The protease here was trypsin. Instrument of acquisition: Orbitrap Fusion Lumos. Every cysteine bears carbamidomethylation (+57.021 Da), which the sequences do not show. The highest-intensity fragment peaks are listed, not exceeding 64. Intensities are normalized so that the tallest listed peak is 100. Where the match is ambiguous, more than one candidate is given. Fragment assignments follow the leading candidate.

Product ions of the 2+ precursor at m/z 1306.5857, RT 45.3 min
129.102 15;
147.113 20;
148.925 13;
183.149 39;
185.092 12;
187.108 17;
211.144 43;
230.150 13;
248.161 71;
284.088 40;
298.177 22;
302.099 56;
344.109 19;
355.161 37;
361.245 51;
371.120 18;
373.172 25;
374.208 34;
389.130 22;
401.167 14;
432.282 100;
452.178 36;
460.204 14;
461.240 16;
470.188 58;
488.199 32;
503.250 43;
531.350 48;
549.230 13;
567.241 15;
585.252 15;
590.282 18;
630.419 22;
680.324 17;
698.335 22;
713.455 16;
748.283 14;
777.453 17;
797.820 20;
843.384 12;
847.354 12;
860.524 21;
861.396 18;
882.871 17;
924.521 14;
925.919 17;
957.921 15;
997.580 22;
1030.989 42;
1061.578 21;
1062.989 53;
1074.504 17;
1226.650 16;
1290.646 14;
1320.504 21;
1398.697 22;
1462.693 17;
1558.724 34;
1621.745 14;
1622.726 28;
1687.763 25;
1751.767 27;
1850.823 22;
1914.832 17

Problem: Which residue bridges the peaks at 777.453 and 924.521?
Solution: A residue mass of 147.068, that of phenylalanine (F), matches the observed gap of 147.068.

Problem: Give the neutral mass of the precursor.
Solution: 2611.157 Da, the result of (m/z minus 1.00728) times 2.

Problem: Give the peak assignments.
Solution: 129.102 -> y1-H2O, 147.113 -> y1, 183.149 -> PL-CO internal, 185.092 -> SP internal, 187.108 -> VS internal, 211.144 -> PL internal, 230.150 -> y2-H2O, 248.161 -> y2, 284.088 -> b3-H2O, 298.177 -> SPL internal, 302.099 -> b3, 361.245 -> y3, 373.172 -> a4, 374.208 -> PLY internal, 401.167 -> b4, 432.282 -> y4, 460.204 -> a5, 461.240 -> SPLY internal, 470.188 -> b5-H2O, 488.199 -> b5, 503.250 -> PLYE internal, 531.350 -> y5, 567.241 -> b6-H2O, 585.252 -> b6, 630.419 -> y6, 680.324 -> b7-H2O, 698.335 -> b7, 713.455 -> y7-CH4SO, 777.453 -> y7, 843.384 -> b8-H2O, 860.524 -> y8-CH4SO, 861.396 -> b8, 924.521 -> y8, 925.919 -> y16-CH4SO^2, 957.921 -> y16^2, 997.580 -> y9-CH4SO, 1030.989 -> y18-CH4SO^2, 1061.578 -> y9, 1062.989 -> y18^2, 1226.650 -> y11-CH4SO, 1290.646 -> y11, 1398.697 -> y13-CH4SO, 1462.693 -> y13, 1558.724 -> y14-CH4SO, 1622.726 -> y14, 1687.763 -> y15-CH4SO, 1751.767 -> y15, 1914.832 -> y16

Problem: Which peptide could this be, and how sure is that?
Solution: EGDVSPLYECGDNDHFM(ox)VVALTK
Confidence in the match: firm

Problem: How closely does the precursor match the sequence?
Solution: The deviation from the calculated m/z of 1306.5858 is -0.1 ppm.